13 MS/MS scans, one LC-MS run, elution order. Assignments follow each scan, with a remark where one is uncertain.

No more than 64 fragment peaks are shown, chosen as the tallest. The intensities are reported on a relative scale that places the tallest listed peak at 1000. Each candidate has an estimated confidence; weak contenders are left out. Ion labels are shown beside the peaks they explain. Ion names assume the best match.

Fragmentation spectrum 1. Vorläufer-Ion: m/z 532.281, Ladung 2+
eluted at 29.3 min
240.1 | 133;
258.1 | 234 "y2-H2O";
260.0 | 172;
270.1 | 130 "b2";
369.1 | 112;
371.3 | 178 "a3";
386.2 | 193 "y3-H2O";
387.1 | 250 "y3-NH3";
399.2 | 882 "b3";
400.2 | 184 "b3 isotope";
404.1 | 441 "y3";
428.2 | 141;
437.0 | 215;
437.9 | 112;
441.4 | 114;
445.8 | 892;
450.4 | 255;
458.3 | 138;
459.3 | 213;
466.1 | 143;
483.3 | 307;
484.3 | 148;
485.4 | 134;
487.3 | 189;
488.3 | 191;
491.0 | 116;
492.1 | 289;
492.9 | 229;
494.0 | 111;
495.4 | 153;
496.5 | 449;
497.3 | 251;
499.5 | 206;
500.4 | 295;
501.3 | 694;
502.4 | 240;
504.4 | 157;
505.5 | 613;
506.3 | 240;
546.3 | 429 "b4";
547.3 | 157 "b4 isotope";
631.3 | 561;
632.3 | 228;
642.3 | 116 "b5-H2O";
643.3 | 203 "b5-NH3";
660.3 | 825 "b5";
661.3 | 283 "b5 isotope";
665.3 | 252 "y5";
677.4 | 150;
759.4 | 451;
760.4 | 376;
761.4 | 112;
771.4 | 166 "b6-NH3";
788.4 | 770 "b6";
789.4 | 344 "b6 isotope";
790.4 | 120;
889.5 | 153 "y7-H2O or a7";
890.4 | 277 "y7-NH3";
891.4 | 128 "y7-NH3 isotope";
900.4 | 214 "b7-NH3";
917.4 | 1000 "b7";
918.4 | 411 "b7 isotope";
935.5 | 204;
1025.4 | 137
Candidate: RIEFNQEK 90%
Molecular formula: C46H74N14O15
Precursor neutral mass: 1062.547 Da
Order not shown by the fragments: R1-I2

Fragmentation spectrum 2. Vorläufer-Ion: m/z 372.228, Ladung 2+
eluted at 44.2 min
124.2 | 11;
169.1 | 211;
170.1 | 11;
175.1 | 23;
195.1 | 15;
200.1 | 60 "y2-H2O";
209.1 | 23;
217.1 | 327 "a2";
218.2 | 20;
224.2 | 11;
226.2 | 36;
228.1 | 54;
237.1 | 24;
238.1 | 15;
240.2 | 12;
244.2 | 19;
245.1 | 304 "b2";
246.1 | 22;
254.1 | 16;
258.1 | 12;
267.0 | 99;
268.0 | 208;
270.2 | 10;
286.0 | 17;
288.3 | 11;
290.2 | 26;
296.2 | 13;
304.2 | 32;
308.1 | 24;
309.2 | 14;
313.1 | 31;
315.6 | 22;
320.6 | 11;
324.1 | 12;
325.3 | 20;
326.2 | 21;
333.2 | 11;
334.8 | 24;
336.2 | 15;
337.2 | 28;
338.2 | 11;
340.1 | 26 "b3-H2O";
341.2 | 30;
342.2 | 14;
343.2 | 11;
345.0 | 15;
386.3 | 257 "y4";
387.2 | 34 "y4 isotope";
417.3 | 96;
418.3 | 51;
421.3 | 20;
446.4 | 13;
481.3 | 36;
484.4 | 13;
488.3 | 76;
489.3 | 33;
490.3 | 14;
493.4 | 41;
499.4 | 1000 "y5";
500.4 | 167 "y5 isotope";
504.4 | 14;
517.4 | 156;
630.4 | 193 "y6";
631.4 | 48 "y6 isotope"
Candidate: IMIPAAK 60%
Precursor neutral mass: 742.441 Da

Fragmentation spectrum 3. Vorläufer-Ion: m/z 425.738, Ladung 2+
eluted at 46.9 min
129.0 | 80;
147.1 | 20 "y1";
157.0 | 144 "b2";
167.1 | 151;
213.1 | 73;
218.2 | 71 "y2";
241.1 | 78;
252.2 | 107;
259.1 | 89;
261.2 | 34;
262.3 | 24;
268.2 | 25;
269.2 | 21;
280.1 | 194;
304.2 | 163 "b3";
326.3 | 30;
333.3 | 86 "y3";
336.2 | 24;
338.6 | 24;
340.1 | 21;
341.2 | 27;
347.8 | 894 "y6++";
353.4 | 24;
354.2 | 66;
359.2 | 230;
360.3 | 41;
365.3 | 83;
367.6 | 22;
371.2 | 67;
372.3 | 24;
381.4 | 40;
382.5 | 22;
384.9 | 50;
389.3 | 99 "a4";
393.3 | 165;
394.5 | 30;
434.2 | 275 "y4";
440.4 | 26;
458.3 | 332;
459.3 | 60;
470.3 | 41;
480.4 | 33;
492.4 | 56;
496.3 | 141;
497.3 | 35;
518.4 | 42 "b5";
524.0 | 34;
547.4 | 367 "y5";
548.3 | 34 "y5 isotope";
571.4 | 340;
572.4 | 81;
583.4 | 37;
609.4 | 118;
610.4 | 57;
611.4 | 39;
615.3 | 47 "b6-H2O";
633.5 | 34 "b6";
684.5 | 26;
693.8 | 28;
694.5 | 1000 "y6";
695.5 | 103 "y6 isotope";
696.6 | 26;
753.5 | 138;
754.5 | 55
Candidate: GVFITDAK 95%
Molecular formula: C39H63N9O12
Precursor neutral mass: 849.461 Da
Order not shown by the fragments: G1-V2

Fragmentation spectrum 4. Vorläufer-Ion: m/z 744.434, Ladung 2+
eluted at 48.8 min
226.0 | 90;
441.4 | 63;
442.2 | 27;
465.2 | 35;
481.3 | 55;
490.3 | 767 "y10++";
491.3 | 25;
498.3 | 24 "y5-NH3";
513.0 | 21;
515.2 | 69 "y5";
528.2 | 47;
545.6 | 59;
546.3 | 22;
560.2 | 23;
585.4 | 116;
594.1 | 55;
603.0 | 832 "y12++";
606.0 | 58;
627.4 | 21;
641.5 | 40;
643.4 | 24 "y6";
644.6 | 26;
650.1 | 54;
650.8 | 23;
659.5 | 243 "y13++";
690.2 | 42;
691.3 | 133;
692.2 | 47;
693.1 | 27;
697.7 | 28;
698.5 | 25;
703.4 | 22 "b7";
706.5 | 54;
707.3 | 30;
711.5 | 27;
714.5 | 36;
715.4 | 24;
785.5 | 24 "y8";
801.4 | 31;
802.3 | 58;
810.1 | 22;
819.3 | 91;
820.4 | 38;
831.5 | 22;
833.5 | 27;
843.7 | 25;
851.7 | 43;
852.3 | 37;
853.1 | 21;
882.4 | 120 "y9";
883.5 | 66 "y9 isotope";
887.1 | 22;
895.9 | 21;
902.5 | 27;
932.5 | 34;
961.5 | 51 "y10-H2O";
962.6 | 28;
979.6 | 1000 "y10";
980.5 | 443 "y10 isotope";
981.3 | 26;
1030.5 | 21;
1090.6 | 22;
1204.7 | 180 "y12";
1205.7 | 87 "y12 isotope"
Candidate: GILPQPPAAKPEAAK 99%
Molecular formula: C68H114N18O19
Precursor neutral mass: 1486.853 Da
Order not shown by the fragments: G1-I2, P4-Q5, P11-K15

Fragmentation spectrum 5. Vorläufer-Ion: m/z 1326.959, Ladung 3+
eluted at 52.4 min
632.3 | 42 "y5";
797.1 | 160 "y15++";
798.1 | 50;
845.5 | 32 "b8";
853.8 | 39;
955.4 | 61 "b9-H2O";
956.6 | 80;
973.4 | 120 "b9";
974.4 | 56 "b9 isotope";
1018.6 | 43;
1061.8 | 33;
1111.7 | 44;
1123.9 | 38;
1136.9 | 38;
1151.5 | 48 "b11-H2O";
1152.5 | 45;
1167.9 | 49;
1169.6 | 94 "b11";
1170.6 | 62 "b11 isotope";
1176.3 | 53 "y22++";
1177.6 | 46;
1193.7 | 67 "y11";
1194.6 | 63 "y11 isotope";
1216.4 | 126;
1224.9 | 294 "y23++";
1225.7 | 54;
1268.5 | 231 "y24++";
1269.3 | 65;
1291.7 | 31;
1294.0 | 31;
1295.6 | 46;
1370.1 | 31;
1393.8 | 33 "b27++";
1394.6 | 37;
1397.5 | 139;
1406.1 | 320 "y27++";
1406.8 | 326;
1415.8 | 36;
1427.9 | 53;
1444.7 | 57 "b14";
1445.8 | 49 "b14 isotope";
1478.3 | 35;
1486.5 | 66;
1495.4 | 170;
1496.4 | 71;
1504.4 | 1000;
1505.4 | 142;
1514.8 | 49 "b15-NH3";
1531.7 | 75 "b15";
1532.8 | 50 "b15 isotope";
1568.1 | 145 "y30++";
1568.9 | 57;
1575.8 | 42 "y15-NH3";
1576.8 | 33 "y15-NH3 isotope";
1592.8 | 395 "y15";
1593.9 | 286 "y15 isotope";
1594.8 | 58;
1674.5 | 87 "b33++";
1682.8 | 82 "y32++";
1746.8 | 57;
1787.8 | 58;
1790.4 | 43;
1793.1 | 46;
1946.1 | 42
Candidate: GQSQSQQTQPVSTSSPQTSQNSLPNSTSSSNSVLENEK 90%
Molecular formula: C158H260N50O70
Precursor neutral mass: 3977.855 Da
Order not shown by the fragments: G1-Q6, Q7-T8, P10-V11, S12-S14, Q17-L23, P24-T27, S28-V33, L34-K38

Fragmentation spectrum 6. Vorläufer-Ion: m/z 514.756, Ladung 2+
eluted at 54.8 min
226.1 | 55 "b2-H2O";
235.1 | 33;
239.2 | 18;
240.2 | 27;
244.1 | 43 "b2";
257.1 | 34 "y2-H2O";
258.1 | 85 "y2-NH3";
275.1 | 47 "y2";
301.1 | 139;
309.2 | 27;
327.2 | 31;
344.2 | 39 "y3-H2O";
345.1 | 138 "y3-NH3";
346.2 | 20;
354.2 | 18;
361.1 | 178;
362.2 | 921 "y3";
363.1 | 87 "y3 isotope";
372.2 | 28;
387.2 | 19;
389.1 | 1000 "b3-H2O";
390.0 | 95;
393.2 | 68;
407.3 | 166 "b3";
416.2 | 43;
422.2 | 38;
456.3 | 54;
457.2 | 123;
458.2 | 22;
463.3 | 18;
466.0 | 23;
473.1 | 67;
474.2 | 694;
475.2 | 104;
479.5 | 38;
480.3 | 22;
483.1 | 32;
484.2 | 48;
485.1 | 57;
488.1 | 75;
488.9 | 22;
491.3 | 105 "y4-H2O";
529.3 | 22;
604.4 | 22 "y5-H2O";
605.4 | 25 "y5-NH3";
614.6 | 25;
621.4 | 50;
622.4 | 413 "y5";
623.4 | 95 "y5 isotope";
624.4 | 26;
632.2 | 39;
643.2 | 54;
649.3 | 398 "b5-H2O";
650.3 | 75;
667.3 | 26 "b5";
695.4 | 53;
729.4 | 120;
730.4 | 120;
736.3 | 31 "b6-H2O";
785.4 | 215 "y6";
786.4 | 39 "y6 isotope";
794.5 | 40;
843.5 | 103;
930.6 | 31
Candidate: ENYLFSQK 65%
Precursor neutral mass: 1027.497 Da

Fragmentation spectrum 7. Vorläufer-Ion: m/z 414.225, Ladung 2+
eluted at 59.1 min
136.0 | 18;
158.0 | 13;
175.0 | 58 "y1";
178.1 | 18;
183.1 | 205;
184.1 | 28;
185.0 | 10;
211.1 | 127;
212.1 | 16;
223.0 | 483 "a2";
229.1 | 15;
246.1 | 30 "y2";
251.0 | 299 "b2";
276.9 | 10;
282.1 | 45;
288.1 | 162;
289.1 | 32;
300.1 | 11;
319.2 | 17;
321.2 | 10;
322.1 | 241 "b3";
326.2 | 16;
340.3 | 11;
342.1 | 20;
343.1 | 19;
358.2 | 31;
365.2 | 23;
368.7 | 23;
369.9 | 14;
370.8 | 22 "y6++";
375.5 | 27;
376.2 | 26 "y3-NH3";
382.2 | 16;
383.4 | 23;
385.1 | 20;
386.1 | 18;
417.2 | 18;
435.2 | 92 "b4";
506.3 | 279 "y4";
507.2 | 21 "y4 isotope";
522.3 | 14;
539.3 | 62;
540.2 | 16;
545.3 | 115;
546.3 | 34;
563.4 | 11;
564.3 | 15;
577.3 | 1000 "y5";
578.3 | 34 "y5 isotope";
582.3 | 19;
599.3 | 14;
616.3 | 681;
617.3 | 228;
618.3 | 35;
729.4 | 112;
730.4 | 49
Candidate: SYAIFAR 90%
Molecular formula: C39H58N10O10
Precursor neutral mass: 826.435 Da
Order not shown by the fragments: none

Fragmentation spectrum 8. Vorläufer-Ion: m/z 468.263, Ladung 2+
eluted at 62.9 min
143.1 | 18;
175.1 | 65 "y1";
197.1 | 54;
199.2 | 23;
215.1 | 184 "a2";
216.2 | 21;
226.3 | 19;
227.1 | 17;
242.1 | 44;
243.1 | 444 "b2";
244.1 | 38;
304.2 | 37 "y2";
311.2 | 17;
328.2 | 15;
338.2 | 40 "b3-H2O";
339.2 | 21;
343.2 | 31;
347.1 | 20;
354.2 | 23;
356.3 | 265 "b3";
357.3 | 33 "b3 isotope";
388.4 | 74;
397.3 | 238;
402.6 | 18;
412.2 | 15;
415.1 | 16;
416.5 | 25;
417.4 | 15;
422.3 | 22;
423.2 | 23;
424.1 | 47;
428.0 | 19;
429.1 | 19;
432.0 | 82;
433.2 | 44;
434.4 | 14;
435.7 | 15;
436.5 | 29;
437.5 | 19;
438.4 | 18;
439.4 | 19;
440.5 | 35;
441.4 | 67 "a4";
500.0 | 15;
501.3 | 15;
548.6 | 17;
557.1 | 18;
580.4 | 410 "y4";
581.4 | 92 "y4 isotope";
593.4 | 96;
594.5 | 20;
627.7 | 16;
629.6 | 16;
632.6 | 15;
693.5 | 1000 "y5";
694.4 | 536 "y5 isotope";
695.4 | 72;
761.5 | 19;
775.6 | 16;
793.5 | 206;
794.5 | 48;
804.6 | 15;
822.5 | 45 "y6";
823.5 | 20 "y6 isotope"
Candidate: LELIYER 65%
Precursor neutral mass: 934.511 Da

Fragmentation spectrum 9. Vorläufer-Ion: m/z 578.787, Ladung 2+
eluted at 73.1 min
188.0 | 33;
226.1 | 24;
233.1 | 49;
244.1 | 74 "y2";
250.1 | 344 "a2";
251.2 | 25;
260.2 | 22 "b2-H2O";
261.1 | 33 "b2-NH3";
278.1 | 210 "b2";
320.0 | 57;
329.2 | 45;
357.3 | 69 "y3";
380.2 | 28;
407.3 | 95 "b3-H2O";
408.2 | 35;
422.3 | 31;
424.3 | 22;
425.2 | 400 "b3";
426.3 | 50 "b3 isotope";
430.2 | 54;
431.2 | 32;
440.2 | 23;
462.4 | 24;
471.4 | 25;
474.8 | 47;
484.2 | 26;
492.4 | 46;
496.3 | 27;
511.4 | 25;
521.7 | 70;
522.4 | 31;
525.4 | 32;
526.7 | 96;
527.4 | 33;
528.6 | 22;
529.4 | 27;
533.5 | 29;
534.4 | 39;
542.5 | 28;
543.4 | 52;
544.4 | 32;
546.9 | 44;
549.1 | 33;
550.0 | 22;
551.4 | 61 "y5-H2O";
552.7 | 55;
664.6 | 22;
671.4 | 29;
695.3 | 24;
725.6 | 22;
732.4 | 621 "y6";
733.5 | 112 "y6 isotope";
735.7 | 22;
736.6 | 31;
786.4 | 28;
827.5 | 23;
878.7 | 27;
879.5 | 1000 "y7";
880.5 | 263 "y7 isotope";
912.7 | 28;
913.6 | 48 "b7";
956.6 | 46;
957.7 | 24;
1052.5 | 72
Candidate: NYFYPDLPK 80%
Precursor neutral mass: 1155.559 Da

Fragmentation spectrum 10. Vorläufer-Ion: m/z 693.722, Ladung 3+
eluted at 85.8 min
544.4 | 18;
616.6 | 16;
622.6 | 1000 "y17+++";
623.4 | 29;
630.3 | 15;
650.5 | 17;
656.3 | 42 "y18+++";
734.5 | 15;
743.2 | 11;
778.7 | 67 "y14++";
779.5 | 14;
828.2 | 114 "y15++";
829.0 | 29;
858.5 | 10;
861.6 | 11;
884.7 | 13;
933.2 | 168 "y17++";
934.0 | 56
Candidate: ITPIVAQGPDLIFIHSTEK 90%
Molecular formula: C96H155N23O28
Precursor neutral mass: 2078.144 Da
Order not shown by the fragments: P3-I4, A6-K19

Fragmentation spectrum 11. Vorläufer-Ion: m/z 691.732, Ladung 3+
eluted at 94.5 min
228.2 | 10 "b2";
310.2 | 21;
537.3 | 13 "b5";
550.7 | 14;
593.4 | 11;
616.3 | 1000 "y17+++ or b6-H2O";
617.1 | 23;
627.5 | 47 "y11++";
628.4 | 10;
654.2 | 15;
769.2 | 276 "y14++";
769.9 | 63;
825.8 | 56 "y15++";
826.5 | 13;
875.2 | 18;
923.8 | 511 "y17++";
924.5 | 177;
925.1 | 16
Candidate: NLPVIPADLRPLVQLDGSR 90%
Molecular formula: C92H157N27O27
Precursor neutral mass: 2072.174 Da
Order not shown by the fragments: N1-L2, P3-V4, P6-D8, L9-R19

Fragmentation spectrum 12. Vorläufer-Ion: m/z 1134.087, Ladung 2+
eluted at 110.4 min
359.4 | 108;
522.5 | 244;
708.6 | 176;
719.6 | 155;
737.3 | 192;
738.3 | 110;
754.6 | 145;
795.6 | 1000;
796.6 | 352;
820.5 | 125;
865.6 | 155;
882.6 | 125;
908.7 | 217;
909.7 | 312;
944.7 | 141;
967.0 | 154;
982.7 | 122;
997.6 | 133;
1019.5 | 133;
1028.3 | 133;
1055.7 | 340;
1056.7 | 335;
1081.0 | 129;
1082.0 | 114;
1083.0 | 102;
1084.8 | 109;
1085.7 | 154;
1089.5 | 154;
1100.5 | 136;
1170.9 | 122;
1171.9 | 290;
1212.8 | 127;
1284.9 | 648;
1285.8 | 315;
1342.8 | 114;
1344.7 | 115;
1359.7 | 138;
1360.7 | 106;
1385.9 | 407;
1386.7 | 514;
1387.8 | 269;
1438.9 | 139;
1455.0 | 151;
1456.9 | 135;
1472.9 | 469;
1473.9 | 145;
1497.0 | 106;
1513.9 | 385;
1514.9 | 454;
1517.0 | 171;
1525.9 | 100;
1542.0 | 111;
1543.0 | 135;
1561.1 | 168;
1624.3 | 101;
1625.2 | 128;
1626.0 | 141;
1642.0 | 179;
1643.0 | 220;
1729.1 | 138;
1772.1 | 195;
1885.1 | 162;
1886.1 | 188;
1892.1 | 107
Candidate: no reliable match
Precursor neutral mass: 2266.159 Da

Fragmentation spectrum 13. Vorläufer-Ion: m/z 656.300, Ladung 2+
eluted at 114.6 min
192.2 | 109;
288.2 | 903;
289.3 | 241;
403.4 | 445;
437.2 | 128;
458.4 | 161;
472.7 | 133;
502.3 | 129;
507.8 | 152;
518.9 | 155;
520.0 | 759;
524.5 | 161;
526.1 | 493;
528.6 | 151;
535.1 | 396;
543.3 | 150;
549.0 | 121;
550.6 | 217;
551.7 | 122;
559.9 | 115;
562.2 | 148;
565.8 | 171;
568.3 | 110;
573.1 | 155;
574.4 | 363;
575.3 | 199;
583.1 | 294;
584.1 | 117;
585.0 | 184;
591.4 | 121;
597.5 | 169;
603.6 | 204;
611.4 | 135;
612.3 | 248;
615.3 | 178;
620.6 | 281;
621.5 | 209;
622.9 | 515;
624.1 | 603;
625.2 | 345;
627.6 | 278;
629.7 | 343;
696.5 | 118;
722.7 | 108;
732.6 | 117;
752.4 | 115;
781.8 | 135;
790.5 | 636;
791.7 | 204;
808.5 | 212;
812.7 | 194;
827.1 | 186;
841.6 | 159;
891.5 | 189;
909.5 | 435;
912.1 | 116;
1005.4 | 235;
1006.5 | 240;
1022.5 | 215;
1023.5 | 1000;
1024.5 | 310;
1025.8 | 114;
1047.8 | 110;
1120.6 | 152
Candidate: none found
Precursor neutral mass: 1310.585 Da

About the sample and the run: The study covers Mesomycoplasma hyopneumoniae 232 and Mycoplasma feriruminatoris. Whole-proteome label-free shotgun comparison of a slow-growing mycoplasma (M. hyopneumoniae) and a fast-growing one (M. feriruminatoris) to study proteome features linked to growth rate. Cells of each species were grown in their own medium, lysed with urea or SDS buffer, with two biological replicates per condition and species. Sample conditions: strain: 232; material: cells; medium: Hayflick medium without glucose with 0.5% sodium pyruvate; time: 48 h growth. The proteins had been digested by trypsin. The measurements used LTQ Orbitrap Velos as the mass spectrometer and CID for fragmentation. Fragment tolerance: 0.5 m/z.